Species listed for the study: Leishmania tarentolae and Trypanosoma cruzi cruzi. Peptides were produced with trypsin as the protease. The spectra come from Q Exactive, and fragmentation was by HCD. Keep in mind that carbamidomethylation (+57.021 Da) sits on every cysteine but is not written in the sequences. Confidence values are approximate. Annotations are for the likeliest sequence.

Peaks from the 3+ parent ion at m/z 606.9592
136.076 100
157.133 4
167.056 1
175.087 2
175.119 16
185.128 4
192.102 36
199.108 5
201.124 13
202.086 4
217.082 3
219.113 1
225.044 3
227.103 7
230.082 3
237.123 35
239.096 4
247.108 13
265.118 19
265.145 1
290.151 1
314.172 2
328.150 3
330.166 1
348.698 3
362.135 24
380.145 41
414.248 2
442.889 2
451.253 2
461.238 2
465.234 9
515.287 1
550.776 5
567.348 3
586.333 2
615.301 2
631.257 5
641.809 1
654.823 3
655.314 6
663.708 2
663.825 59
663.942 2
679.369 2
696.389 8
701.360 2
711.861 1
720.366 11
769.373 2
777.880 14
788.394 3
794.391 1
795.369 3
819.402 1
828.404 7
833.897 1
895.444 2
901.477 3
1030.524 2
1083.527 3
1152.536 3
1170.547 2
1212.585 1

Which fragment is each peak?
175.119 y(1) +R; 567.348 y(4) +VHR; 696.389 y(5) +E; 348.698 y(5)++; 550.776 y(9)++; 615.301 y(10)++ +E; 663.825 y(11)++ +P; 720.366 y(12)++ +I; 777.880 y(13)++ +D; 828.404 y(14)++ +T; 265.118 b(2) +YT; 380.145 b(3) +D; 451.253 y(3)-NH3; 679.369 y(5)-NH3; 794.391 y(6)-NH3; 895.444 y(7)-NH3; 1083.527 y(9)-NH3; 654.823 y(11)-H2O++; 655.314 y(11)-NH3++; 769.373 y(13)-NH3++; 819.402 y(14)-H2O++; 247.108 b(2)-H2O; 362.135 b(3)-H2O; 237.123 a(2); 199.108 int(PE-CO); 217.082 int(TD); 227.103 int(PE); 328.150 int(PET); 330.166 int(TDI); 631.257 int(PETSTD); 136.076 imm Y

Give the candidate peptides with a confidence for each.
YTDIPETSTDEVHRR (0.99)
Likely also present: ALELAQQGAEGK, charge 2, m/z 607.82; its peaks: 185.128 b(2); 314.172 b(3); 461.238 y(5); 788.394 y(8); 901.477 y(9); 1030.524 y(10)